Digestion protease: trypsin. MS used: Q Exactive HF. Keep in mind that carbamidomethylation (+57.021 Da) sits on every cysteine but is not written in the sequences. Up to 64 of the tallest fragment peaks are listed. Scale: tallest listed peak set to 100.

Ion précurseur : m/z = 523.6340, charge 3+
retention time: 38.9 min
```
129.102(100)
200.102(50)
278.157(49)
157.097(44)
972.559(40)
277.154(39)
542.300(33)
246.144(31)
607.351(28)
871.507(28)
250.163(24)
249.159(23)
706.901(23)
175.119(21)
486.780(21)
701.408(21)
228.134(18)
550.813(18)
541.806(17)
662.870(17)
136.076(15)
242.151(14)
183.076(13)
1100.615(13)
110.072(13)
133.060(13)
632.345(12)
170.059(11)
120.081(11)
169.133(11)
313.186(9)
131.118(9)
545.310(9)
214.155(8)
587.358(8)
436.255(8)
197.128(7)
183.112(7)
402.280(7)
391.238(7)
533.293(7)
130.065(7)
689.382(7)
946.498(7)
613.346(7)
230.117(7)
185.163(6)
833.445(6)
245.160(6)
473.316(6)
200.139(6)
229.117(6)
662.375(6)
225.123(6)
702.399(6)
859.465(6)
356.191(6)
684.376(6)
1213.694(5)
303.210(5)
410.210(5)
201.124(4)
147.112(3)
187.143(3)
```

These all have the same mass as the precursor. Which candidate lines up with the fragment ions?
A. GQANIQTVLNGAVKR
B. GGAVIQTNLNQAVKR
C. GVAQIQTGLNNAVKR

Which one? C, GVAQIQTGLNNAVKR. The counts of b and y ions that match are 4 for A, 4 for B and 18 for C.

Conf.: secure, 99%
Peaks accounted for: 175.119: y1; 303.210: y2; 402.280: y3; 473.316: y4; 587.358: y5; 701.408: y6; 871.507: y8; 436.255: y8++; 972.559: y9; 486.780: y9++; 1100.615: y10; 550.813: y10++; 1213.694: y11; 607.351: y11++; 706.901: y13++; 157.097: b2; 228.134: b3; 356.191: b4; 684.376: y6-NH3; 541.806: y10-H2O++; 542.300: y10-NH3++; 662.375: y12-H2O++; 662.870: y12-NH3++; 689.382: b14-NH3++; 129.102: a2; 200.139: a3; 200.102: int AQ; 214.155: int QI-CO; 242.151: int QI; 313.186: int AQI